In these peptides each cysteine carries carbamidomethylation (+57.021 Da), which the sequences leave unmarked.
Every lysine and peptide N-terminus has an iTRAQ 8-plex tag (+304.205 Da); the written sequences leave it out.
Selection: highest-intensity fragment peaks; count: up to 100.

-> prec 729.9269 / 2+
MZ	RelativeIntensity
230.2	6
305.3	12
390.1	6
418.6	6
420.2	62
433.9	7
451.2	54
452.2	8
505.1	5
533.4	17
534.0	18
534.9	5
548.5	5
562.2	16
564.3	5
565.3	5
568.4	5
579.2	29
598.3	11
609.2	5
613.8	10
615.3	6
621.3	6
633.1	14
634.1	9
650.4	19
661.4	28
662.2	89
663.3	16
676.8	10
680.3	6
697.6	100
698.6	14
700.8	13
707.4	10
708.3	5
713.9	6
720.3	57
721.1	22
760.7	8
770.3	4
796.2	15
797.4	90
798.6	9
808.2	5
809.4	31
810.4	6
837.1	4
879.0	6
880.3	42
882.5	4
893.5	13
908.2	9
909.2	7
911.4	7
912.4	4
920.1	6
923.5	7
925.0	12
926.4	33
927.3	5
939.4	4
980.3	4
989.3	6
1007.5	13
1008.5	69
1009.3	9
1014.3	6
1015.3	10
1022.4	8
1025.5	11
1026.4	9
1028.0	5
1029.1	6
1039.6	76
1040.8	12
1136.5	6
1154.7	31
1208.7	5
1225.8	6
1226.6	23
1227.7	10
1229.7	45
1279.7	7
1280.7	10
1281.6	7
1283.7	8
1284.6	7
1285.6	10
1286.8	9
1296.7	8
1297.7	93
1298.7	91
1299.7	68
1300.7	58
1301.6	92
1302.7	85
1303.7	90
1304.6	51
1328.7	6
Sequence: DIEFAQK - confident
Molecular formula: C52[13C]14H107N15[15N]2O19
Theoretical neutral mass: 1457.8340 Da
Explained intensity: 31%
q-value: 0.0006
From protein: Obg-like ATPase 1 (OLA1, P38219)
Residues: 156-162
Organism: Saccharomyces cerevisiae
Measured neutral mass: 1457.839 Da
Matched peaks: b(1)+ = 420.2 | y(1)+ = 451.2 | y(1)+ 13C = 452.2 | b(2)+ = 533.4 | y(2)+ = 579.2 | y(3)+ = 650.4 | b(3)+ = 662.2 | b(3)+ 13C = 663.3 | y(4)+ = 797.4 | y(4)+ 13C = 798.6 | b(4)+ = 809.4 | b(4)+ 13C = 810.4 | b(5)+ = 880.3 | y(5)+ = 926.4 | y(5)+ 13C = 927.3 | b(6)+ = 1008.5 | b(6)+ 13C = 1009.3 | y(6)+ = 1039.6

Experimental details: Organism(s): Saccharomyces cerevisiae. Digestion enzyme: trypsin. Fragmentation was carried out by CID. Fragments were measured at unit resolution, so match them within 0.5 m/z.